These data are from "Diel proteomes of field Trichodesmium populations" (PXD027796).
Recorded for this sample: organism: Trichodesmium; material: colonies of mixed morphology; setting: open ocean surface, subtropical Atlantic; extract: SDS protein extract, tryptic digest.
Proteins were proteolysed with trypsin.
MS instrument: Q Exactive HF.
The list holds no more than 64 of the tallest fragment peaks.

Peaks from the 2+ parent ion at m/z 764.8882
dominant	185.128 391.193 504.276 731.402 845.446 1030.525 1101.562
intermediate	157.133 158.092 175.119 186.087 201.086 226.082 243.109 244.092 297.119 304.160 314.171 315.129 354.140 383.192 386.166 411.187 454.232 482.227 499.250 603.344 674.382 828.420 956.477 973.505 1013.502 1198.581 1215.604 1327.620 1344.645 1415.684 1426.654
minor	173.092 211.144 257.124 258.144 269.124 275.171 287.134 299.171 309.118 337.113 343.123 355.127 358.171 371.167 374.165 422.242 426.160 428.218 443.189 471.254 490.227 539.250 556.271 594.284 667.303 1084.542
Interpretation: IAENAGQNGAVISER
Match confidence: 99%
Close rivals: none
Error: -1.5 ppm
Observed mass: 1527.762 Da
Stretches of unproven order: none
Peak labels:
* 157.133 = a2
* 158.092 = y1-NH3
* 173.092 = AE-CO internal
* 175.119 = y1
* 185.128 = b2
* 186.087 = NA internal
* 201.086 = AE internal
* 226.082 = EN-H2O internal
* 243.109 = QN internal
* 244.092 = EN internal
* 257.124 = AGQ internal
* 287.134 = y2-NH3
* 297.119 = AEN-H2O internal
* 304.160 = y2
* 314.171 = b3
* 315.129 = AEN internal
* 371.167 = NAGQ internal
* 374.165 = y3-NH3
* 386.166 = AENA internal
* 391.193 = y3
* 411.187 = b4-NH3
* 471.254 = a5
* 482.227 = b5-NH3
* 499.250 = b5
* 504.276 = y4
* 539.250 = b6-NH3
* 556.271 = b6
* 603.344 = y5
* 667.303 = b7-NH3
* 674.382 = y6
* 731.402 = y7
* 828.420 = y8-NH3
* 845.446 = y8
* 956.477 = y9-NH3
* 973.505 = y9
* 1013.502 = y10-NH3
* 1030.525 = y10
* 1084.542 = y11-NH3
* 1101.562 = y11
* 1198.581 = y12-NH3
* 1215.604 = y12
* 1327.620 = y13-NH3
* 1344.645 = y13
* 1415.684 = y14